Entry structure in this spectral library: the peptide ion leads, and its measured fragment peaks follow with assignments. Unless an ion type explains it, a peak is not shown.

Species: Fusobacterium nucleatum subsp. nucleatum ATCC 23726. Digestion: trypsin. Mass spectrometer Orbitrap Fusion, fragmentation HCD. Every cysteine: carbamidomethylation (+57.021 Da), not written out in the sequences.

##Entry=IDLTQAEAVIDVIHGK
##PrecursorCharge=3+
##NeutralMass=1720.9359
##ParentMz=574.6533
143.12:8 internal AV-CO
147.11:8 y_1
171.11:6 internal AV
173.09:5 internal AE-CO
183.08:5 internal AE-H2O
187.11:8 y_2-NH3
187.14:6 internal LT-CO
195.09:13 internal HG
197.13:32 internal LT-H2O
200.10:7 internal QA
201.09:16 internal AE
201.12:46 a_2
204.13:23 y_2
212.10:7 internal TQ-H2O
215.10:6 internal DV
215.14:59 internal LT
229.12:53 b_2
230.11:31 internal TQ
251.15:10 internal IH
272.12:12 internal AEA
301.15:11 internal TQA
311.14:5 internal QAE-H2O
312.16:10 internal DLT-H2O
323.18:12 y_3-H2O
328.19:12 internal VID
329.15:7 internal QAE
330.17:8 internal DLT
341.19:100 y_3
371.19:5 internal AEAV
391.23:9 y_7(2+)
399.22:6 internal AVID
414.24:5 internal LTQA
425.24:6 b_4-H2O
427.26:5 internal VIDV
430.19:7 internal TQAE
437.25:4 y_4-NH3
443.25:5 b_4
454.28:31 y_4
465.25:12 internal DVIH
553.35:31 y_5
571.31:5 b_5
631.35:8 y_12-H2O(2+)
642.35:7 b_6
668.37:65 y_6
771.39:6 b_7
781.46:66 y_7
824.42:5 b_8-H2O
842.43:5 b_8
880.53:28 y_8
951.56:29 y_9
1062.60:5 y_10-H2O
1080.61:24 y_10
1151.64:25 y_11
1262.68:5 y_12-NH3
Estimated probability: 0.98

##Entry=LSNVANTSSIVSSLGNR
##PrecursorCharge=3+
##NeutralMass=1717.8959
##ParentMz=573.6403
158.09:6 y_1-NH3
173.13:16 a_2
175.12:26 y_1
183.11:6 b_2-H2O
201.12:16 b_2
258.15:5 internal SLG
272.14:7 y_2-NH3
289.16:5 y_2
297.16:6 b_3-H2O
301.15:6 internal SNV
315.17:11 b_3
329.16:9 y_3-NH3
346.18:34 y_3
372.19:5 internal SNVA
386.24:8 a_4
414.24:10 b_4
442.24:5 y_4-NH3
459.27:20 y_4
546.30:35 y_5
599.32:5 b_6
615.32:6 y_6-H2O
633.33:100 y_6
714.39:6 y_7-H2O
732.40:62 y_7
845.49:10 y_8
856.42:7 b_9-H2O
857.41:5 b_9-NH3
932.52:17 y_9
1019.55:7 y_10
Estimated probability: 0.99